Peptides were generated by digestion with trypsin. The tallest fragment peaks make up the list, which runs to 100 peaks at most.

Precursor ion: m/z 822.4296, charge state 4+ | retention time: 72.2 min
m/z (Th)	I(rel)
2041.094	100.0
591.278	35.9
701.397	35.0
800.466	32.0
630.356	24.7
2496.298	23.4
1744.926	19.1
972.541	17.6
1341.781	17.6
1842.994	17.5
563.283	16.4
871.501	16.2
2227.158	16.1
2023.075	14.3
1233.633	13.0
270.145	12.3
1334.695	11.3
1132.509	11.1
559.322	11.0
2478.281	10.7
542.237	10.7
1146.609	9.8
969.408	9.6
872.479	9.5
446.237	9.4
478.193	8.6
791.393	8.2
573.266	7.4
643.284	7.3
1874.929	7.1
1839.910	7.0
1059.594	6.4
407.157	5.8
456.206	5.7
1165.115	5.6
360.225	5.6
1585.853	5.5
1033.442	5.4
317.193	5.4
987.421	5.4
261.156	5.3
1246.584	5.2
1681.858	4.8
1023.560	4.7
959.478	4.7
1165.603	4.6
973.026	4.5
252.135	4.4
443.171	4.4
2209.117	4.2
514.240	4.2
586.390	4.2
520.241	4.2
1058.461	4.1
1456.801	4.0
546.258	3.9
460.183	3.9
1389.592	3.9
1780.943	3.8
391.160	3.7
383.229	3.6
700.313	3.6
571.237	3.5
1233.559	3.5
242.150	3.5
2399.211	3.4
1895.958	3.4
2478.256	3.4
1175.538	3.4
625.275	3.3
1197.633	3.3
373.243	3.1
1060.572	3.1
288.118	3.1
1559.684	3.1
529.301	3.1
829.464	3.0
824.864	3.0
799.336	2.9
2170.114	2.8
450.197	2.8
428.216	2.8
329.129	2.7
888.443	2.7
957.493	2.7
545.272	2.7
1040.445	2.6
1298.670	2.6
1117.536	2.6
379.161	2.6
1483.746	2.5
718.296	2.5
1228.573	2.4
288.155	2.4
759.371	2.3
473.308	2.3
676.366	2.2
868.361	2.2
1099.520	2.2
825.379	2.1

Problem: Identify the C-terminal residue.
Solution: Lysine, K.

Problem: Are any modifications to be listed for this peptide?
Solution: Yes (deamidation on N19).

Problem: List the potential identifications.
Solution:
1. LSSIQFDPATGEPTVSAEN[Deamidated]GRDALKDIIVNK: 98%

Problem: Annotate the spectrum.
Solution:
261.156  y2
360.225  y3
473.308  y4
586.390  y5
1341.781  y12
1456.801  y13
1585.853  y14
1842.994  y17
2041.094  y19
2170.114  y20
2227.158  y21
2399.211  y23
2496.298  y24
288.155  b3
529.301  b5
676.366  b6
791.393  b7
888.443  b8
959.478  b9
1117.536  b11
1246.584  b12
2023.075  y19-H2O
2209.117  y21-H2O
2478.281  y24-H2O
270.145  b3-H2O
383.229  b4-H2O
1228.573  b12-H2O
288.118  internal-TGE
391.160  internal-QFD
456.206  internal-PATGE

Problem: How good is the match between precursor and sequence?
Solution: m/z (calc) = 822.4255; error = +5.0 ppm.

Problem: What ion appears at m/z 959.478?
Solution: That's b9 at m/z 959.478, in other words the first 9 residues (LSSIQFDPA), charge 1+.

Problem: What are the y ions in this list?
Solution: y2, y3, y4, y5, y12, y13, y14, y17, y19, y20, y21, y23 and y24.

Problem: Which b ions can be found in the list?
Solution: b3, b5, b6, b7, b8, b9, b11 and b12.